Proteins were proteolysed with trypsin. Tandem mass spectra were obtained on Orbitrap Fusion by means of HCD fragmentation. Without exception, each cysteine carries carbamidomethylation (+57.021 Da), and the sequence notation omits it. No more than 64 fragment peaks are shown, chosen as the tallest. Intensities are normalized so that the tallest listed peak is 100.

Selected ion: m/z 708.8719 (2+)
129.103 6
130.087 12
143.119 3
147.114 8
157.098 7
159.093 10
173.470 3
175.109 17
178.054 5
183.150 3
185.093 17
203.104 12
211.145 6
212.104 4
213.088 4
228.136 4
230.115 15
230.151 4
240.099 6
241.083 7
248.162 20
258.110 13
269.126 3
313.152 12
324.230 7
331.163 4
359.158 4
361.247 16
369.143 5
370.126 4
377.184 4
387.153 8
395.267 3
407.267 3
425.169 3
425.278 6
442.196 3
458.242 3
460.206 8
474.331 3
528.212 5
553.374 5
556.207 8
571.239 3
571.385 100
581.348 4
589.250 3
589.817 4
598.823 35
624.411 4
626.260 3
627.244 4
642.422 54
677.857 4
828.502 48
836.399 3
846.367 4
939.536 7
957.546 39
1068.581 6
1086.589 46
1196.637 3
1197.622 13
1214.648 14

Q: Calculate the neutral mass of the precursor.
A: 1415.729 Da = 2 × (m/z − 1.00728).

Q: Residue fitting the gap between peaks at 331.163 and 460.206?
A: The gap is 129.043, which matches glutamate (E), residue mass 129.043.

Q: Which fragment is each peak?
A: y1-H2O at 129.10 | y1-NH3 at 130.09 | y1 at 147.11 | imm W at 159.09 | a2 at 175.11 | internal-PL-CO at 183.15 | b2-H2O at 185.09 | b2 at 203.10 | internal-PL at 211.15 | internal-TQ-H2O at 212.10 | internal-TQ at 230.12 | y2-H2O at 230.15 | internal-QE-H2O at 240.10 | y2 at 248.16 | internal-QE at 258.11 | b3-H2O at 313.15 | internal-PLL at 324.23 | b3 at 331.16 | internal-TQE at 359.16 | y3 at 361.25 | internal-QEE-H2O at 369.14 | internal-QEE at 387.15 | internal-APLL at 395.27 | internal-PLLT at 425.28 | b4-H2O at 442.20 | b4 at 460.21 | y4 at 474.33 | y5-H2O at 553.37 | b5-H2O at 571.24 | y5 at 571.39 | b5 at 589.25 | y10-H2O²⁺ at 598.82 | y6-H2O at 624.41 | y6 at 642.42 | y7 at 828.50 | b7 at 846.37 | y8-H2O at 939.54 | y8 at 957.55 | y9-H2O at 1068.58 | y9 at 1086.59 | y10-H2O at 1196.64 | y10-NH3 at 1197.62 | y10 at 1214.65

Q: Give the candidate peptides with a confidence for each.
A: TTQEEWAPLLTK, confident